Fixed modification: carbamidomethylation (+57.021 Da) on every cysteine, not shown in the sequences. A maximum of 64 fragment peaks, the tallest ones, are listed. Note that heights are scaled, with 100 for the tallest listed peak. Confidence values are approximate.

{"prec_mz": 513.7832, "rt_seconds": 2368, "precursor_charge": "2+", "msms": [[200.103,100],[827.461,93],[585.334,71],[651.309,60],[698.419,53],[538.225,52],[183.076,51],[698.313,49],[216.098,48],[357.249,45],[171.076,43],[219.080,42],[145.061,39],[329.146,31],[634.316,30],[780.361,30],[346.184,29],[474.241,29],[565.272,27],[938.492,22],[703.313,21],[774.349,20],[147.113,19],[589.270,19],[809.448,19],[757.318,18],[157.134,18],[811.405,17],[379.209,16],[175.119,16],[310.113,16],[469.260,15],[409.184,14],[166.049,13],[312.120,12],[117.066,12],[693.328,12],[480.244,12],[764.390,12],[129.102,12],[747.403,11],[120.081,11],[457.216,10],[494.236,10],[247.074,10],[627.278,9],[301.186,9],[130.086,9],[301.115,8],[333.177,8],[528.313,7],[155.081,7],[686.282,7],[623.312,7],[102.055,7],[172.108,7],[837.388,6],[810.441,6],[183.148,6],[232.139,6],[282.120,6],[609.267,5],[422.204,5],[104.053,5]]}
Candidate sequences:
#1 AQELGGNPLK | almost certain
Molecular formula: C44H75N13O15; Calculated mass: 1025.5506 Da; Mass error: +1.3 ppm; Bond coverage: 6 of 9; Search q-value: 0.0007; Source protein: NAD(P)-binding domain-containing protein (AXG93_960s1210, A0A176VIE5); Protein positions: 523-532; Measured neutral mass: 1025.552 Da; Order not fixed by the main ion series: A1-Q2, G6-N7, P8-L9
Identified fragments:
ion	m/z
E immonium	102.055
y1-H2O	129.102
y1-NH3	130.086
y1	147.113
a2	172.108
b2-NH3	183.076
b2	200.103
b3-NH3	312.120
b3	329.146
y3	357.249
y9-H2O 2+	469.260
y5	528.313
y6	585.334
y7	698.419
y8-H2O	809.448
y8-NH3	810.441
y8	827.461
y9-NH3	938.492
Likely also present: DMSQADFGR (2+), giving y1 175.119, y2 232.139, b2 247.074, y3 379.209, y4 494.236, y5 565.272, y6 693.328, y7 780.361

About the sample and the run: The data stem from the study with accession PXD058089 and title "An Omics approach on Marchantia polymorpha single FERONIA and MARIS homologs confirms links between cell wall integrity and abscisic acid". The sample was taken from Marchantia polymorpha. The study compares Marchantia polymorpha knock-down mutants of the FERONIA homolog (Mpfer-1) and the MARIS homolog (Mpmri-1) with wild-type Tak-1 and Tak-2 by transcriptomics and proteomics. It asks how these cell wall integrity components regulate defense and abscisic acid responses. Sample conditions: run type: fraction series; material: thallus with rhizoids; pooled conditions: Tak-1, Tak-2, Mpfer-1, Mpmri-1; extract: strong cation exchange fractionation; fraction: SCX fraction 5. Peptides were produced with trypsin as the protease. Spectra were acquired by HCD fragmentation; the instrument was Q Exactive Plus.